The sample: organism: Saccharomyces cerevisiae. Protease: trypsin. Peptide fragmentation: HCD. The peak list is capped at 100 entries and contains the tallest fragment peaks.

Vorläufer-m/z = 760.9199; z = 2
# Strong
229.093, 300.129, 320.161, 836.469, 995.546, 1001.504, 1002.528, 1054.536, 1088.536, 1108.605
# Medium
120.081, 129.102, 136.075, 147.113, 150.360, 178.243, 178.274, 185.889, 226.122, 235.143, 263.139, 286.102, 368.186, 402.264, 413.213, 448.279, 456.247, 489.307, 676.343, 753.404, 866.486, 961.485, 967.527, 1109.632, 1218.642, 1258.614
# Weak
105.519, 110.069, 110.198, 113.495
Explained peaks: 147.11 [y1]; 402.26 [y4]; 489.31 [y5]; 753.40 [y7]; 866.49 [y8]; 995.55 [y9]; 1108.61 [y10]; 229.09 [b2]; 300.13 [b3]; 413.21 [b4]; 129.10 [y1-H2O]; 1258.61 [b12-NH3]; 136.08 [imm(Y)]
Peptide: NNALLEITYSGVVK [99%]
Theoretical neutral mass: 1519.8246 Da; Matched intensity: 41%; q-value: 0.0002; Neutral mass: 1519.825 Da